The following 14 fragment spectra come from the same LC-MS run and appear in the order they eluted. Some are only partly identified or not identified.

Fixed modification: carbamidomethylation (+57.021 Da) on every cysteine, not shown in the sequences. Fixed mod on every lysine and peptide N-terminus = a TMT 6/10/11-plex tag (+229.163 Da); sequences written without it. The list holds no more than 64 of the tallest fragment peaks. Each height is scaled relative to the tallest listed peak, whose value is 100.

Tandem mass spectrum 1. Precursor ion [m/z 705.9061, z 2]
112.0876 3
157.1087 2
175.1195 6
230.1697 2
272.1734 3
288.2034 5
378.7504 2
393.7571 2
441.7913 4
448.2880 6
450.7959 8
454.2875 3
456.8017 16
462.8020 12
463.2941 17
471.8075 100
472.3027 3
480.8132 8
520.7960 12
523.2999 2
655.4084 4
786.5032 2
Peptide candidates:
1. RSVTLGS[Phospho]ILR (fairly high, 85%)
2. anything else (very low, 15%)
Fragment ions: 175.1195 y1, 288.2034 y2, 786.5032 b5, 393.7571 b5++, 157.1087 y1-H2O, 655.4084 b4-H2O, 112.0876 R-NH3 immonium, 230.1697 intact tag

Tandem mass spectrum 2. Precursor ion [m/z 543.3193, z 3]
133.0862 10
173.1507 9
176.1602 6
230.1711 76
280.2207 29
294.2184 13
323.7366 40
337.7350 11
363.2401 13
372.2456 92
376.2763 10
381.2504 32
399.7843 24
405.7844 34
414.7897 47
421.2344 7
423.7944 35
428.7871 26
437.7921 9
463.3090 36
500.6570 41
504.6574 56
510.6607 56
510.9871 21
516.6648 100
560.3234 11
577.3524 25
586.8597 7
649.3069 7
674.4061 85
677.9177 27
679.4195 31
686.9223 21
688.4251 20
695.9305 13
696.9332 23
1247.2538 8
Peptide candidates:
1. KSS[Phospho]LPNSK (fairly high, 90%)
2. KS[Phospho]SLPNSK (very low, 5%)
Fragment ions (first sequence): 376.2763 y1, 463.3090 y2, 577.3524 y3, 674.4061 y4, 294.2184 b1++, 337.7350 b2++, 421.2344 b3++, 560.3234 y3-NH3, 372.2456 b3-H3PO4++, 428.7871 b4-H3PO4++, 510.6607 prec-H3PO4+++, 230.1711 intact tag

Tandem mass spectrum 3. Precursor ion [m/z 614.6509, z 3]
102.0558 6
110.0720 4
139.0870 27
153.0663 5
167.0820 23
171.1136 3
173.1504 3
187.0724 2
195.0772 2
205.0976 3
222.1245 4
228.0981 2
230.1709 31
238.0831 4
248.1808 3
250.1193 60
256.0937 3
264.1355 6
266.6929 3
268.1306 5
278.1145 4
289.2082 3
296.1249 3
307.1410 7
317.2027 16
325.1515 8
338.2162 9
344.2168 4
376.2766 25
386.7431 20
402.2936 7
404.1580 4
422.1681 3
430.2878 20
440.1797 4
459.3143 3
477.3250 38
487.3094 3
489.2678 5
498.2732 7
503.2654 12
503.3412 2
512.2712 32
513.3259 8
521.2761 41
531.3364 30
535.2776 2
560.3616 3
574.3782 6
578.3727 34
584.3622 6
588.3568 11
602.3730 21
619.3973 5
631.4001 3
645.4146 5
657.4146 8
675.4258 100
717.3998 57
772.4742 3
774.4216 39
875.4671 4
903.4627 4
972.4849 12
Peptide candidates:
1. SITADGES[Phospho]PPTTK (high, 99%)
Fragment ions: 376.2766 y1, 477.3250 y2, 578.3727 y3, 675.4258 y4, 338.2162 y4++, 772.4742 y5, 386.7431 y5++, 317.2027 b1, 430.2878 b2, 531.3364 b3, 602.3730 b4, 717.3998 b5, 774.4216 b6, 903.4627 b7, 459.3143 y2-H2O, 560.3616 y3-H2O, 657.4146 y4-H2O, 513.3259 b3-H2O, 584.3622 b4-H2O, 972.4849 b8-H3PO4, 289.2082 a1, 402.2936 a2, 503.3412 a3, 574.3782 a4, 875.4671 a7, 187.0724 internal AD, 102.0558 E immonium, 230.1709 intact tag

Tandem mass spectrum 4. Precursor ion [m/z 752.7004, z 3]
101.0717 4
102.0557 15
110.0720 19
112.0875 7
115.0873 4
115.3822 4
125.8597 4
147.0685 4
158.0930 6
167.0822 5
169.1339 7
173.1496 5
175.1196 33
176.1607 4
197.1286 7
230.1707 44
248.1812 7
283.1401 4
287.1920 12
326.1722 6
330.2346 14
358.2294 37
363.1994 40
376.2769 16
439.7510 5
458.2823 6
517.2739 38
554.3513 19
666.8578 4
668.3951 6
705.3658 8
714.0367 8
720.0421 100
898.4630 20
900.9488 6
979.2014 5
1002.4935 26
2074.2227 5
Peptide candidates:
1. GAPVNVS[Phospho]SSDLTGRQDTSR (low, 45%)
2. GAPVNVSS[Phospho]SDLTGRQDTSR (very low, 25%)
3. GAPVNVSSS[Phospho]DLTGRQDTSR (very low, 15%)
Fragment ions (first sequence): 175.1196 y1, 363.1994 y3, 517.2739 y9++, 287.1920 b1, 358.2294 b2, 554.3513 b4, 668.3951 b5, 158.0930 y1-NH3, 900.9488 y17-H3PO4++, 898.4630 b16-H3PO4++, 330.2346 a2, 720.0421 prec-H3PO4+++, 169.1339 internal PV-CO, 197.1286 internal PV, 101.0717 Q immonium, 112.0875 R-NH3 immonium, 230.1707 intact tag

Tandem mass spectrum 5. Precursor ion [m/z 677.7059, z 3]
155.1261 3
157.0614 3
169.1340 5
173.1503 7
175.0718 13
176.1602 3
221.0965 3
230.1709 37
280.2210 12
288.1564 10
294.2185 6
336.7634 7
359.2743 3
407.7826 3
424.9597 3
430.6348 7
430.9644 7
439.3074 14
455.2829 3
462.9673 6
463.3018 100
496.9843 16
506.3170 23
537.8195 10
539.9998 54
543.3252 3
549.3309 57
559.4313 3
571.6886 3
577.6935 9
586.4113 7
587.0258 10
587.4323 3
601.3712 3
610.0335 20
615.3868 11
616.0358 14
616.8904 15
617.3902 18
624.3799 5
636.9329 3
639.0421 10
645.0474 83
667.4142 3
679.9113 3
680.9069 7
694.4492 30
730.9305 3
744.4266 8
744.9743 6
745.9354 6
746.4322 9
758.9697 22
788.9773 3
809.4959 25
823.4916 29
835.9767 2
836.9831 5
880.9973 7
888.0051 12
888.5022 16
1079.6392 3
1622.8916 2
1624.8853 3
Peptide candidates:
1. KLNKTDEEIS[Phospho]S (fairly high, 95%)
Fragment ions: 587.4323 b1, 294.2185 b1++, 407.7826 b3++, 586.4113 b4++, 636.9329 b5++, 694.4492 b6++, 758.9697 b7++, 823.4916 b8++, 175.0718 y2-H3PO4, 288.1564 y3-H3PO4, 559.4313 a1, 645.0474 prec-H3PO4+++, 230.1709 intact tag

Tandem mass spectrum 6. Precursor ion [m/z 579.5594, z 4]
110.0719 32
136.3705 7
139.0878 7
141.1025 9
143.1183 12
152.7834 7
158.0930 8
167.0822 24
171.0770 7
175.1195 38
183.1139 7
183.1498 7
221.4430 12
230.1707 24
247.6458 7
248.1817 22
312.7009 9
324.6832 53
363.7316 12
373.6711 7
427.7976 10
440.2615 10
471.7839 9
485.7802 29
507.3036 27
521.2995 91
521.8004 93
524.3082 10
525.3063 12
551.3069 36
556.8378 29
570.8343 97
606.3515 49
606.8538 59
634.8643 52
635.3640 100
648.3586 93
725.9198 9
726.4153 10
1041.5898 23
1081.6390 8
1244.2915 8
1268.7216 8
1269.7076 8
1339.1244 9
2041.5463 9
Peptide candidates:
1. ELRAEAAAVAGLSTPGS[Phospho]LHR (fairly high, 90%)
Fragment ions: 175.1195 y1, 373.6711 y6++, 485.7802 b7++, 1041.5898 b8, 521.2995 b8++, 570.8343 b9++, 606.3515 b10++, 1268.7216 b11, 634.8643 b11++, 158.0930 y1-NH3, 247.6458 y4-H3PO4++, 551.3069 y5-H3PO4, 648.3586 y6-H3PO4, 324.6832 y6-H3PO4++, 725.9198 b13-H2O++, 726.4153 b13-NH3++, 110.0719 H immonium, 230.1707 intact tag, 521.8004 b8++ iso1, 606.8538 b10++ iso1

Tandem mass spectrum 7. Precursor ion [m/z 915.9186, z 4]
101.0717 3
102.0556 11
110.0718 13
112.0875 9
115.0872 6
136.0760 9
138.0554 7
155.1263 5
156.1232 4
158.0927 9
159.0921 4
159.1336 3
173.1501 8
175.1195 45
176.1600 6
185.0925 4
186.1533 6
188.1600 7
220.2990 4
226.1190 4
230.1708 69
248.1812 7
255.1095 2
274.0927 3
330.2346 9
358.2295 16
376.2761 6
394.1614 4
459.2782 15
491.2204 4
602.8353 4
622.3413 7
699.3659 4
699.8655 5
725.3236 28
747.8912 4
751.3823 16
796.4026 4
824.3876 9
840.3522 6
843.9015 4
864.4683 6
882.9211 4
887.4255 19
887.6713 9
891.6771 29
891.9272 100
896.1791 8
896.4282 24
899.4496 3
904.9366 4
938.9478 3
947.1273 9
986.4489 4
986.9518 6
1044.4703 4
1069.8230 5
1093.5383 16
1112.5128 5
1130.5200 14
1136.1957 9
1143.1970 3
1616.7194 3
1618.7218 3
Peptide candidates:
1. QTYELNDLNRDS[Phospho]ESCESLKDSFGSGDR (low, 60%)
2. QTYELNDLNRDSES[Phospho]CESLKDSFGSGDR (very low, 35%)
Fragment ions (first sequence): 175.1195 y1, 491.2204 y5, 725.3236 y7, 840.3522 y8, 699.3659 y11++, 843.9015 y13++, 887.4255 y14++, 358.2295 b1, 459.2782 b2, 622.3413 b3, 751.3823 b4, 864.4683 b5, 1093.5383 b7, 796.4026 b11++, 158.0927 y1-NH3, 986.4489 y16-H3PO4++, 938.9478 b14-H3PO4++, 330.2346 a1, 394.1614 internal TYE, 101.0717 Q immonium, 102.0556 E immonium, 112.0875 R-NH3 immonium, 136.0760 Y immonium, 230.1708 intact tag, 699.8655 y11++ iso1, 986.9518 y16-H3PO4++ iso1

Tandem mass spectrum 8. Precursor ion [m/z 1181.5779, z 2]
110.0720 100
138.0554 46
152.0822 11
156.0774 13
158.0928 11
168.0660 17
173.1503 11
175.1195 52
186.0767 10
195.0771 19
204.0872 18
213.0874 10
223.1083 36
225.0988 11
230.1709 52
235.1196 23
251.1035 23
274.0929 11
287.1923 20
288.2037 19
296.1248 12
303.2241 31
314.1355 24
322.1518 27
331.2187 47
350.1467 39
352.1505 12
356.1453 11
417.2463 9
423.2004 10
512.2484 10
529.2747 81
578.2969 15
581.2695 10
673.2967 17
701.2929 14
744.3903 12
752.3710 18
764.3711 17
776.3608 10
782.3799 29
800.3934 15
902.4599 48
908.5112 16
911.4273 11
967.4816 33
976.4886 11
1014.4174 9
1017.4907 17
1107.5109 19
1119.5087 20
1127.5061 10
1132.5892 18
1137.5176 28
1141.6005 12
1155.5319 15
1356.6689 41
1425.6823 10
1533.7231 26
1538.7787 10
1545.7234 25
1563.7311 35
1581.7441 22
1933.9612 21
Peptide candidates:
1. TPPSNLS[Phospho]PIEDASPTEELR (fairly high, 90%)
2. TPPS[Phospho]NLSPIEDASPTEELR (very low, 5%)
Fragment ions (first sequence): 175.1195 y1, 288.2037 y2, 417.2463 y3, 744.3903 y6, 902.4599 y8, 1017.4907 y9, 1356.6689 y12, 331.2187 b1, 158.0928 y1-NH3, 1425.6823 y13-H3PO4, 1538.7787 y14-H3PO4, 1933.9612 y18-H3PO4, 967.4816 y18-H3PO4++, 908.5112 b7-H3PO4, 303.2241 a1, 1132.5892 prec-H3PO4++, 230.1709 intact tag

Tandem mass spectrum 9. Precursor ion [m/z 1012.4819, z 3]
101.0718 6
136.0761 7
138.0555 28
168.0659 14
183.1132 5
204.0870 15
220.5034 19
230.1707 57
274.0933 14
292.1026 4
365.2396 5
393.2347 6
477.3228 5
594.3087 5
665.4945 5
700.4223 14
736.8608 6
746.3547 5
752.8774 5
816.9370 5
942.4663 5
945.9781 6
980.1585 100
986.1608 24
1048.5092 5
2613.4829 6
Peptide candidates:
1. YNSPELDEEGYSIRPEEPGS[Phospho]TK (low, 55%)
2. anything else (low, 45%)
Fragment ions: 477.3228 y2, 393.2347 b1, 594.3087 b3, 1048.5092 b7, 700.4223 y5-H3PO4, 365.2396 a1, 136.0761 Y immonium, 230.1707 intact tag

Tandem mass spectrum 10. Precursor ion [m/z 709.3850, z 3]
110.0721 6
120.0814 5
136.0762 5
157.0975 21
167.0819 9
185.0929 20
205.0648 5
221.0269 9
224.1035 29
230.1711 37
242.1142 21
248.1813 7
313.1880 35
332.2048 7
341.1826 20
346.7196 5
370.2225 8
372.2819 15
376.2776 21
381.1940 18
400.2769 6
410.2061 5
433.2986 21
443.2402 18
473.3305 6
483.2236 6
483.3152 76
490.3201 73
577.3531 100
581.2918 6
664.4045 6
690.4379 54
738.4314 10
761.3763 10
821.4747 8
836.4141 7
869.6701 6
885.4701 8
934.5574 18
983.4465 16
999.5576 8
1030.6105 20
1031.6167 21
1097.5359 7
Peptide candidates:
1. GLT[Phospho]PTGM[Oxidation]LPSGVLSGGK (high, 99%)
Fragment ions: 376.2776 y1, 433.2986 y2, 490.3201 y3, 577.3531 y4, 690.4379 y5, 1030.6105 y9, 400.2769 b2, 581.2918 b3, 836.4141 b6, 983.4465 b7, 483.3152 b3-H3PO4, 761.3763 b5-H2O, 738.4314 b6-H3PO4, 885.4701 b7-H3PO4, 372.2819 a2, 157.0975 internal GV, 167.0819 internal PS-H2O, 185.0929 internal PS, 205.0648 internal GM[Oxidation], 224.1035 internal PSG-H2O, 242.1142 internal PSG, 341.1826 internal PSGV, 230.1711 intact tag, 1031.6167 y9 iso1

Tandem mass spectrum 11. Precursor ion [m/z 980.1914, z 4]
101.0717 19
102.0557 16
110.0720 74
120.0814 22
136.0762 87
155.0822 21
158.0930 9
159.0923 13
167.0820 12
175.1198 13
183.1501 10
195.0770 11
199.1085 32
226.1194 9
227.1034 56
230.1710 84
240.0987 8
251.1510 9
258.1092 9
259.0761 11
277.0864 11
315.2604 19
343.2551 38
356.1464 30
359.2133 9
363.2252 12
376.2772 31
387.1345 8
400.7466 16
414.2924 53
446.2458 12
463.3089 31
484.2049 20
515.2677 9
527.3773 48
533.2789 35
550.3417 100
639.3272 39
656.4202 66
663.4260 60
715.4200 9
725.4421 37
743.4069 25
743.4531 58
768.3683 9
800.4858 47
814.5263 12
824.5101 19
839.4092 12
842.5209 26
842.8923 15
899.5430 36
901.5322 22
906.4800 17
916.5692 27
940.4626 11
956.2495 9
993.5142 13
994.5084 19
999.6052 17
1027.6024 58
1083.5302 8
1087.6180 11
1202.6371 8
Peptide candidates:
1. IALESVGQPEEQM[Oxidation]ESGNCS[Phospho]GGDDDWTHLSSK (low, 50%)
2. IALESVGQPEEQM[Oxidation]ES[Phospho]GNCSGGDDDWTHLSSK (low, 50%)
Fragment ions (first sequence): 376.2772 y1, 463.3089 y2, 550.3417 y3, 663.4260 y4, 800.4858 y5, 400.7466 y5++, 901.5322 y6, 1087.6180 y7, 1202.6371 y8, 343.2551 b1, 414.2924 b2, 527.3773 b3, 656.4202 b4, 743.4531 b5, 842.5209 b6, 899.5430 b7, 1027.6024 b8, 725.4421 b5-H2O, 824.5101 b6-H2O, 315.2604 a1, 814.5263 a6, 999.6052 a8, 199.1085 internal PE-CO, 226.1194 internal QP, 227.1034 internal PE, 240.0987 internal EQ-H2O, 251.1510 internal HL, 258.1092 internal EQ, 259.0761 internal M[Oxidation]E-H2O, 277.0864 internal M[Oxidation]E, 356.1464 internal PEE, 484.2049 internal QPEE, 101.0717 Q immonium, 102.0557 E immonium, 110.0720 H immonium, 159.0923 W immonium, 230.1710 intact tag

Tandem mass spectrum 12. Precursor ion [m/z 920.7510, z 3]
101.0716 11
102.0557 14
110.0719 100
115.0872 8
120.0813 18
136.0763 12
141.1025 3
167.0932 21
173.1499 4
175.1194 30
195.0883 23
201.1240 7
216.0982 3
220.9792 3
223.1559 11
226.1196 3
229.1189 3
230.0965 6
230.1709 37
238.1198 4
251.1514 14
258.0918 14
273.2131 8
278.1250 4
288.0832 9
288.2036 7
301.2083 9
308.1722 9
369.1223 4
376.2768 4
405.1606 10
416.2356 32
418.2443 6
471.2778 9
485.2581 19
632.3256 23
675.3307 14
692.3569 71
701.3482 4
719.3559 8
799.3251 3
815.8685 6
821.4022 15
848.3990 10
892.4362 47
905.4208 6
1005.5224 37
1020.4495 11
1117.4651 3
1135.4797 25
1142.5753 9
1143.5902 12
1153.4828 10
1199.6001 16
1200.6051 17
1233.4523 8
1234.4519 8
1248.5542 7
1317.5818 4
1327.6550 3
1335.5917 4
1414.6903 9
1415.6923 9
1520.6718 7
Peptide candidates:
1. ADS[Phospho]FSEGDDLSQGHLAEPCFLR (fairly high, 95%)
Fragment ions: 175.1194 y1, 288.2036 y2, 692.3569 y5, 821.4022 y6, 892.4362 y7, 1005.5224 y8, 1142.5753 y9, 1199.6001 y10, 1327.6550 y11, 1414.6903 y12, 301.2083 b1, 416.2356 b2, 1233.4523 b9, 418.2443 y3-NH3, 675.3307 y5-NH3, 485.2581 b3-H3PO4, 632.3256 b4-H3PO4, 719.3559 b5-H3PO4, 799.3251 b5-H2O, 848.3990 b6-H3PO4, 905.4208 b7-H3PO4, 1020.4495 b8-H3PO4, 1135.4797 b9-H3PO4, 1248.5542 b10-H3PO4, 1335.5917 b11-H3PO4, 1520.6718 b13-H3PO4, 273.2131 a1, 167.0932 internal GH-CO, 195.0883 internal GH, 201.1240 internal LS, 216.0982 internal SQ, 223.1559 internal HL-CO, 229.1189 internal DL, 230.0965 internal PC-CO, 251.1514 internal HL, 258.0918 internal PC, 288.0832 internal GDD, 308.1722 internal GHL, 405.1606 internal PCF, 101.0716 Q immonium, 102.0557 E immonium, 110.0719 H immonium, 120.0813 F immonium, 230.1709 intact tag, 1200.6051 y10 iso1, 1234.4519 b9 iso1, 1415.6923 y12 iso1

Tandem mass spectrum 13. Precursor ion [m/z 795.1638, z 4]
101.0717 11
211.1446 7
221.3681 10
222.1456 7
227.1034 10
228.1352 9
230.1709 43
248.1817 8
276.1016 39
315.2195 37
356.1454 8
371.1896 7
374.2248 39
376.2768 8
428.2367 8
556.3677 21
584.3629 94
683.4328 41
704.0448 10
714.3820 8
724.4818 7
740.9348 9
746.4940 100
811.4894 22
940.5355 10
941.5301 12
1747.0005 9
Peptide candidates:
1. GSPIVQEPEEASEPKEESS[Phospho]PRK (medium, 75%)
2. GSPIVQEPEEAS[Phospho]EPKEESSPRK (very low, 5%)
3. GSPIVQEPEEASEPKEES[Phospho]SPRK (very low, 5%)
Fragment ions (first sequence): 376.2768 y1, 315.2195 y3++, 374.2248 b2, 584.3629 b4, 683.4328 b5, 811.4894 b6, 940.5355 b7, 556.3677 a4, 211.1446 internal PI, 227.1034 internal EP, 228.1352 internal VQ, 356.1454 internal EPE, 101.0717 Q immonium, 230.1709 intact tag

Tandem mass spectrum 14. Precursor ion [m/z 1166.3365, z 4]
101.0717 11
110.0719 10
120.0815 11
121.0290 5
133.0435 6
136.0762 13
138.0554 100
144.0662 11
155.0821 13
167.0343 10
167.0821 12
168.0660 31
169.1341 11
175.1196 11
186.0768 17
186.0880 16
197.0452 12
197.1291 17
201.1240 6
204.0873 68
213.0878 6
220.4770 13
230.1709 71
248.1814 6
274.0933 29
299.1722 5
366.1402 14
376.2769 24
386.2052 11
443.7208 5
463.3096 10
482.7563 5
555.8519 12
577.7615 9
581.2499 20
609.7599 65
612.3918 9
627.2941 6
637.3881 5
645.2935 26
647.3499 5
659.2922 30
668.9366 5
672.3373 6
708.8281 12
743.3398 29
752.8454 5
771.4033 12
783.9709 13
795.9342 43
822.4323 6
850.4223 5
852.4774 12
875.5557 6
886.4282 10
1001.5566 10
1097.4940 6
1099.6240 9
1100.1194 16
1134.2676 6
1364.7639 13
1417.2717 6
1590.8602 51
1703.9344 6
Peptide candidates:
1. M[Oxidation]HSAVDCNGVVSLVGGPSALTS[Phospho]PVGQLLPEGTTTETEIRK (low, 50%)
2. M[Oxidation]HSAVDCNGVVS[Phospho]LVGGPSALTSPVGQLLPEGTTTETEIRK (very low, 20%)
3. M[Oxidation]HSAVDCNGVVSLVGGPS[Phospho]ALTSPVGQLLPEGTTTETEIRK (very low, 15%)
4. M[Oxidation]HSAVDCNGVVSLVGGPSALT[Phospho]SPVGQLLPEGTTTETEIRK (very low, 5%)
Fragment ions (first sequence): 376.2769 y1, 875.5557 y5, 1364.7639 y10, 1590.8602 y12, 795.9342 y12++, 1703.9344 y13, 852.4774 y13++, 1001.5566 y16++, 1099.6240 y18++, 672.3373 b4, 771.4033 b5, 386.2052 b5++, 886.4282 b6, 443.7208 b6++, 822.4323 b6-CH4SO, 743.3398 b12-NH3++, 299.1722 internal GQL, 101.0717 Q immonium, 110.0719 H immonium, 133.0435 C(cam) immonium, 230.1709 intact tag, 1100.1194 y18++ iso1

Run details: The sample was taken from Mus musculus. Phosphoproteomics of mouse models of neurodegeneration (CK-p25, 5XFAD, Tau P301S) in hippocampus and cortex, compared with wild-type or control mice. TMT-multiplexed peptides were enriched for phosphotyrosine, MAPK/CDK substrate motifs or global phosphopeptides. Sample conditions: method: TMT labelled, phosphopeptide enrichment, LC-MS/MS. For digestion, trypsin was used. Fragmentation was done with HCD.